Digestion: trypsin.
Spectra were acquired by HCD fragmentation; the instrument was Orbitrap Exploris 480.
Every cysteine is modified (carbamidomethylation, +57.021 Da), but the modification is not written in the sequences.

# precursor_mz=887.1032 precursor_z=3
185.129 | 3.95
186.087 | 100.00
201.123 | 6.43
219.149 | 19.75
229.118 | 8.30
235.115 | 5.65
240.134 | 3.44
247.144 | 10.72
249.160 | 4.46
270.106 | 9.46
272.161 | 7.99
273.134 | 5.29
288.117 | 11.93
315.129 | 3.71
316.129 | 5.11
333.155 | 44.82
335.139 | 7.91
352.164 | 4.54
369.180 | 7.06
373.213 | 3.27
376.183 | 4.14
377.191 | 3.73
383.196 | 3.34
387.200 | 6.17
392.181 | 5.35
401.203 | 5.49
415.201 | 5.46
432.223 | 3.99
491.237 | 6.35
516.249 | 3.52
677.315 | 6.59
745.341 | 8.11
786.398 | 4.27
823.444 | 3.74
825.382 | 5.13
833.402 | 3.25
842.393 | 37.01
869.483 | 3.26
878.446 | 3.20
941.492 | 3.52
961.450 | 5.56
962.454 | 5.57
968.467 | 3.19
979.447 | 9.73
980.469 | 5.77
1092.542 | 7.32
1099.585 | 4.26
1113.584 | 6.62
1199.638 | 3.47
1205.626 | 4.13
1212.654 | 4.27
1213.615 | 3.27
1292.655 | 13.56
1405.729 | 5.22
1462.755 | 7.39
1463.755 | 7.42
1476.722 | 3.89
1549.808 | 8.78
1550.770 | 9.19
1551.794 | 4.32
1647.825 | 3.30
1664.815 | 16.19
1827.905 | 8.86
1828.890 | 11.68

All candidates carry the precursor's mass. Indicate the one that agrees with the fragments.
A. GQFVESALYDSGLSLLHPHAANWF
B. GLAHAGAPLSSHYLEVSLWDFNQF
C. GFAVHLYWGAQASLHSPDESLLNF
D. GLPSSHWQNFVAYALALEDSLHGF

Best fit: A

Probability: 99%
Peak annotations: 185.13: internal AL | 186.09: b2 | 201.12: internal LS | 219.15: internal FV-28 | 229.12: internal VE | 247.14: internal FV | 270.11: internal ESA-18 | 272.16: internal SAL | 288.12: internal ESA | 316.13: b3-17 | 333.16: b3 | 352.16: y2 | 376.18: internal FVE | 377.19: internal PHAA | 392.18: internal LYD | 401.20: internal ESAL | 415.20: b4-17 | 432.22: b4 | 491.24: internal PHAAN | 677.32: internal PHAANW | 745.34: y6 | 842.39: y7 | 979.45: y8 | 1092.54: y9 | 1205.63: y10 | 1292.66: y11 | 1405.73: y12 | 1462.76: y13 | 1463.76: y13 M+1 | 1549.81: y14 | 1664.82: y15 | 1827.91: y16